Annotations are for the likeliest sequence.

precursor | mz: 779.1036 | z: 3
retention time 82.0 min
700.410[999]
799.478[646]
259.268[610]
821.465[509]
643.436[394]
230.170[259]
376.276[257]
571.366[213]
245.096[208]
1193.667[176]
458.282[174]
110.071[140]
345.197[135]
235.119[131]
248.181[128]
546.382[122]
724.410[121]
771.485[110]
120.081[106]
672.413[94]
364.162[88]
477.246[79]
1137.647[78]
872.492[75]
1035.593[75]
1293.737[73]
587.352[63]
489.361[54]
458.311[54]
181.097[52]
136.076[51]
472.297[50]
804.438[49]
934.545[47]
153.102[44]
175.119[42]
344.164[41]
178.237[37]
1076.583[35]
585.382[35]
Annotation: 175.119 is y1 +R, 458.311 is y4 +IIG, 587.352 is y5 +E, 724.410 is y6 +H, 821.465 is y7 +P, 934.545 is y8 +I, 1035.593 is y9 +T, 1193.667 is y11 +GT, 345.197 is b1 +[+229.1629]-N[+0.9840], 458.282 is b2 +L, 571.366 is b3 +I, 700.410 is b4 +E, 799.478 is b5 +V, 804.438 is y7-NH3, 672.413 is a4, 771.485 is a5, 235.119 is internal-PH, 245.096 is internal-PM[+15.9949], 344.164 is internal-VPM[+15.9949], 364.162 is internal-PHE, 477.246 is internal-IPHE, 110.071 is imm. H, 230.170 is cleaved tag
Top hit: [+229.1629]-N[+0.9840]LIEVPM[+15.9949]VGTTIPHEIIGR
Estimated confidence: 99%
Formula: C101[13C]4H176N25[15N]O31S | Monoisotopic mass: 2334.2820 Da | Share of listed intensity explained: 67% | Bonds covered: 13 of 18 | Protein: Small ribosomal subunit protein uS5 (rpsE, P21467) | Protein's organism: Bacillus subtilis | Observed mass: 2334.289 Da | Residues whose order the peaks leave open: P6-V8, G9-T10, I16-G18

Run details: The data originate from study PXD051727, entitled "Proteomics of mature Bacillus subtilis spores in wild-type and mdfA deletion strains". Sample species: Bacillus subtilis PY79. Sample conditions: strain: PY79; material: mature spores; extract: high pH reversed-phase peptide fraction; fraction: 4. Proteins were digested with trypsin. Acquired on Orbitrap Fusion.